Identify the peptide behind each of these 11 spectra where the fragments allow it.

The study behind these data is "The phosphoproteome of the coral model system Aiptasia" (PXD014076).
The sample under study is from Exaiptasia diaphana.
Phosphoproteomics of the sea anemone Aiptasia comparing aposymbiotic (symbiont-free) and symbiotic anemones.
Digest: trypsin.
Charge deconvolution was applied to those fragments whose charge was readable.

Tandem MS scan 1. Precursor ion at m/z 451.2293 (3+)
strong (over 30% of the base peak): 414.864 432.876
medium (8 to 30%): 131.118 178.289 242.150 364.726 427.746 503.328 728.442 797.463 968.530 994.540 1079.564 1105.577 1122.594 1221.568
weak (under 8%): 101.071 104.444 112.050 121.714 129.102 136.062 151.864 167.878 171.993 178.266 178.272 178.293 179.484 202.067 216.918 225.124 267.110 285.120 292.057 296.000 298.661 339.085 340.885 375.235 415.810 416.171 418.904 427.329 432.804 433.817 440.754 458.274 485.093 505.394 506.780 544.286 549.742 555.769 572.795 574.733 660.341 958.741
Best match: LQNTS[Phospho]PQSLRK
Confidence: very likely, 90%
Elemental formula: C53H95N18O21P | Calculated mass: 1350.6657 Da | Residues whose order the peaks leave open: L1-Q2, N3-S5, P6-Q7, S8-K11
Peak assignments: {"503.328": "y4", "728.442": "y6", "364.726": "y6²⁺", "555.769": "y9²⁺", "242.150": "b2", "129.102": "y1-H2O", "797.463": "y7-H3PO4", "506.780": "y9-H3PO4²⁺", "1221.568": "y10-NH3", "225.124": "b2-NH3", "101.071": "imm. Q"}

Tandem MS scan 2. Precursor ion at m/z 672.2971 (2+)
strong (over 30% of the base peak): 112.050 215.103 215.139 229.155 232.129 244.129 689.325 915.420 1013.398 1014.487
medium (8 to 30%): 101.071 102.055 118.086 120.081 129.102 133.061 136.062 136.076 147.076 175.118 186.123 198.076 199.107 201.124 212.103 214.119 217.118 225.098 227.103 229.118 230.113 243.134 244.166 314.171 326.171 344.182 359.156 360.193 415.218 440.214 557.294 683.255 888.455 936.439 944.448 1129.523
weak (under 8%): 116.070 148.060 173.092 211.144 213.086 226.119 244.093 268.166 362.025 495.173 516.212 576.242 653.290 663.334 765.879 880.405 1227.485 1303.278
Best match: LTGQGS[Phospho]YPEVNV
Confidence: very likely, 90%
Elemental formula: C55H87N14O23P | Calculated mass: 1342.5806 Da | Source protein: Uncharacterized protein (A0A913YMS6) | Residues whose order the peaks leave open: L1-T2, G3-Y7, P8-E9
Peak assignments: {"118.086": "y1", "232.129": "y2", "557.294": "y5", "215.139": "b2", "1013.398": "b9", "214.119": "y2-H2O", "215.103": "y2-NH3", "314.171": "y3-NH3", "440.214": "b5-NH3", "689.325": "b7-H3PO4", "915.420": "b9-H3PO4", "1014.487": "b10-H3PO4", "244.166": "a3", "199.107": "internal PE-CO", "201.124": "internal EV-CO", "227.103": "internal PE", "229.118": "internal EV", "326.171": "internal PEV", "101.071": "imm. Q", "102.055": "imm. E", "136.076": "imm. Y"}

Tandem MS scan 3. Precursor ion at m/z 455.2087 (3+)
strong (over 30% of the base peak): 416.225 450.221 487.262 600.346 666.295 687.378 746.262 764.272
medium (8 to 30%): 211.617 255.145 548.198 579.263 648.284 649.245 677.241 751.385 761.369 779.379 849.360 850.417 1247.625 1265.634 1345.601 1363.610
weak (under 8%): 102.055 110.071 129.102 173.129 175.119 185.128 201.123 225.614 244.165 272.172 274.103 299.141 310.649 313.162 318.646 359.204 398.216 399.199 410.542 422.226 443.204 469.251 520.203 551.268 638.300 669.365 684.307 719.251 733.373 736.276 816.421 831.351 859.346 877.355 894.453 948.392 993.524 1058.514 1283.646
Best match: SRS[Phospho]HESLAGSPR
Confidence: very likely, 95%
Elemental formula: C51H87N20O22P | Calculated mass: 1362.6041 Da | Source protein: PH domain-containing protein (A0A913Y751) | Residues whose order the peaks leave open: S1-H4
Peak assignments: {"175.119": "y1", "272.172": "y2", "359.204": "y3", "416.225": "y4", "487.262": "y5", "600.346": "y6", "687.378": "y7", "816.421": "y8", "548.198": "b4", "677.241": "b5", "764.272": "b6", "877.355": "b7", "948.392": "b8", "255.145": "y2-NH3", "398.216": "y4-H2O", "399.199": "y4-NH3", "469.251": "y5-H2O", "669.365": "y7-H2O", "313.162": "b3-H3PO4", "450.221": "b4-H3PO4", "225.614": "b4-H3PO4²⁺", "579.263": "b5-H3PO4", "666.295": "b6-H3PO4", "746.262": "b6-H2O", "779.379": "b7-H3PO4", "859.346": "b7-H2O", "850.417": "b8-H3PO4", "520.203": "a4", "649.245": "a5", "736.276": "a6", "849.360": "a7", "1363.610": "parent", "173.129": "internal SL-CO", "185.128": "internal LA", "201.123": "internal SL", "102.055": "imm. E", "110.071": "imm. H"}

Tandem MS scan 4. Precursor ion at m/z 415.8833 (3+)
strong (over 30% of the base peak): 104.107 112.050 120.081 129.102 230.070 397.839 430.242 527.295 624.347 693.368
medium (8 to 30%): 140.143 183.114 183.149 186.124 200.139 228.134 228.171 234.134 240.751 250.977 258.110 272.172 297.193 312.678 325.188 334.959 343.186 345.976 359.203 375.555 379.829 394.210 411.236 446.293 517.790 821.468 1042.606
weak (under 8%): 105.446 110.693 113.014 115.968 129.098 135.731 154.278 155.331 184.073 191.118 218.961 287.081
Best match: INVKS[Phospho]PPASPR
Confidence: near certain, 99%
Elemental formula: C51H89N16O18P | Calculated mass: 1244.6278 Da | Residues whose order the peaks leave open: I1-N2, V3-S5, P10-R11
Peak assignments: {"272.172": "y2", "359.203": "y3", "430.242": "y4", "527.295": "y5", "624.347": "y6", "312.678": "y6²⁺", "228.134": "b2", "693.368": "y7-H3PO4", "821.468": "y8-H3PO4", "411.236": "y8-H3PO4²⁺", "517.790": "y10-H3PO4²⁺", "200.139": "a2", "228.171": "internal VK"}

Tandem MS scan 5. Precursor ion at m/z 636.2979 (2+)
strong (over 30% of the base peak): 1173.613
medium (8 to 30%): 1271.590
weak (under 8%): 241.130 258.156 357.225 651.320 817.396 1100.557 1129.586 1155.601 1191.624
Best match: TRVPS[Phospho]AGGQYR
Confidence: very likely, 90%
Elemental formula: C50H83N18O19P | Calculated mass: 1270.5819 Da | Source protein: WH1 domain-containing protein (A0A913Y6Y7) | Residues whose order the peaks leave open: T1-R2, P4-S5, A6-R11
Peak assignments: {"651.320": "y6", "258.156": "b2", "357.225": "b3", "817.396": "y8-H3PO4", "241.130": "b2-NH3", "1271.590": "parent"}

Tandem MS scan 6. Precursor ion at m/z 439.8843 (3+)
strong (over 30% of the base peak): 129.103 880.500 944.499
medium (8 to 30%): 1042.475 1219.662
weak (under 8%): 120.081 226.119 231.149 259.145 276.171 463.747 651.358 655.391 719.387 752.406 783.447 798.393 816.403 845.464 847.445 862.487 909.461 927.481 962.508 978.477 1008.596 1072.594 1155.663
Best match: FKPQS[Phospho]RLSM[Oxidation]K
Confidence: toss-up, 45%
Close rivals: FKPQSRLS[Phospho]M[Oxidation]K - toss-up, 45%
The site of the modification is ambiguous.
Source protein: Failed axon connections protein (A0A913XQ18)
Peak assignments (top candidate): {"1042.475": "y8", "276.171": "b2", "129.103": "y1-H2O", "719.387": "y6-H3PO4", "847.445": "y7-H3PO4", "944.499": "y8-H3PO4", "978.477": "y8-CH4SO", "1072.594": "y9-H3PO4", "259.145": "b2-NH3", "226.119": "internal PQ", "120.081": "imm. F"}

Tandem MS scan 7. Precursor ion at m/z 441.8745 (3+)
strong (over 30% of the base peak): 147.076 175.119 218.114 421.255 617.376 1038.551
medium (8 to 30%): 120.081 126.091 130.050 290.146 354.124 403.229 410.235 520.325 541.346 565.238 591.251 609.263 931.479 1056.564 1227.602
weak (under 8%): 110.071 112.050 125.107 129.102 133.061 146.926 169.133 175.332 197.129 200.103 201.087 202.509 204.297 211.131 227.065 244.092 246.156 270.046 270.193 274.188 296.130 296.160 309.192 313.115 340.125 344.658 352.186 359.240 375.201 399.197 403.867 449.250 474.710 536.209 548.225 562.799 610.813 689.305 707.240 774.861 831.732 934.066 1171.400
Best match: TS[Phospho]VHSDPVFVR
Confidence: toss-up, 50%
Close rivals: TSVHS[Phospho]DPVFVR - toss-up, 45%
The site of the modification is ambiguous.
Peak assignments (top candidate): {"175.119": "y1", "274.188": "y2", "421.255": "y3", "211.131": "y3²⁺", "520.325": "y4", "617.376": "y5", "309.192": "y5²⁺", "707.240": "b6", "354.124": "b6²⁺", "562.799": "y10-H3PO4²⁺", "609.263": "b6-H3PO4", "340.125": "a3", "169.133": "internal PV-CO", "197.129": "internal PV", "110.071": "imm. H", "120.081": "imm. F"}

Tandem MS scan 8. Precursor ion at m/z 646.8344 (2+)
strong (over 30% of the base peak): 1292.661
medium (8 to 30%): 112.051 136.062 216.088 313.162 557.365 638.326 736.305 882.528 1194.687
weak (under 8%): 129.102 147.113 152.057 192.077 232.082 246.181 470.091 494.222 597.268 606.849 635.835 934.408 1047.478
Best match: RSS[Phospho]PIDPTIVK
Confidence: very likely, 85%
Close rivals: RS[Phospho]SPIDPTIVK - long shot, 15%
The site of the modification is ambiguous.
Elemental formula: C53H94N15O20P | Calculated mass: 1291.6537 Da | Residues whose order the peaks leave open: R1-S3, P4-D6, P7-T8
Peak assignments (top candidate): {"147.113": "y1", "246.181": "y2", "557.365": "y5", "882.528": "y8", "736.305": "b6", "934.408": "b8", "1047.478": "b9", "129.102": "y1-H2O", "313.162": "b3-H3PO4", "638.326": "parent-NH3²⁺", "1292.661": "parent"}

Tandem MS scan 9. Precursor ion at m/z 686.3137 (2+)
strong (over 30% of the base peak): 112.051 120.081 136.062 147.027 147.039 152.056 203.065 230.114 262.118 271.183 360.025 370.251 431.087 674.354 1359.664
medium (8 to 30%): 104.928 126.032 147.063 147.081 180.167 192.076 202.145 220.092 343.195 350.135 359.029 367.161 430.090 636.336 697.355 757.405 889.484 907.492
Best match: TQLS[Phospho]STPPIFNS
Confidence: toss-up, 40%
Close rivals: TQLSST[Phospho]PPIFNS - long shot, 35%; TQLSS[Phospho]TPPIFNS - long shot, 20%
The site of the modification is ambiguous.
Source protein: SSD domain-containing protein (A0A913XS01)
Peak assignments (top candidate): {"220.092": "y2", "367.161": "y3", "674.354": "y6", "230.114": "b2", "343.195": "b3", "203.065": "y2-NH3", "350.135": "y3-NH3", "697.355": "b7-H3PO4", "907.492": "b9-H3PO4", "120.081": "imm. F"}

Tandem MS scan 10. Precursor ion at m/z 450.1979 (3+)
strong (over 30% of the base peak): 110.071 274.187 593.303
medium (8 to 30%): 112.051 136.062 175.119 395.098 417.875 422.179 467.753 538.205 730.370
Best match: HS[Phospho]SQVHFGDVR
Confidence: likely, 75%
Close rivals: HSS[Phospho]QVHFGDVR - long shot, 20%
The site of the modification is ambiguous.
Source protein: Phosphate transporter (A0A913XG25)
Peak assignments (top candidate): {"175.119": "y1", "274.187": "y2", "593.303": "y5", "730.370": "y6", "538.205": "b9²⁺", "422.179": "b4-H3PO4", "110.071": "imm. H"}

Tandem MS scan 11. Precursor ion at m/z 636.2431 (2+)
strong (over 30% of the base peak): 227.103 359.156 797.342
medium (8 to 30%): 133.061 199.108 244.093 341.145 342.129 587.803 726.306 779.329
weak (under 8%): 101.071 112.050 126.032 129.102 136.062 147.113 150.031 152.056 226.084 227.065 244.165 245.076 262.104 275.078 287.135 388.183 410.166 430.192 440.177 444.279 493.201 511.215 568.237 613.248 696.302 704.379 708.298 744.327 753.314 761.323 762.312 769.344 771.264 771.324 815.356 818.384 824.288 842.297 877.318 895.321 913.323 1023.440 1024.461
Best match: TGQTTS[Phospho]DAAPEN
Confidence: toss-up, 60%
Close rivals: TGQTT[Phospho]SDAAPEN - long shot, 35%
The site of the modification is ambiguous.
Source protein: CSD domain-containing protein (A0A913XFC3)
Peak assignments (top candidate): {"133.061": "y1", "262.104": "y2", "359.156": "y3", "430.192": "y4", "287.135": "b3", "388.183": "b4", "842.297": "b8", "913.323": "b9", "244.093": "y2-H2O", "245.076": "y2-NH3", "341.145": "y3-H2O", "342.129": "y3-NH3", "824.288": "b8-H2O", "815.356": "b9-H3PO4", "895.321": "b9-H2O", "199.108": "internal PE-CO", "227.103": "internal PE", "101.071": "imm. Q"}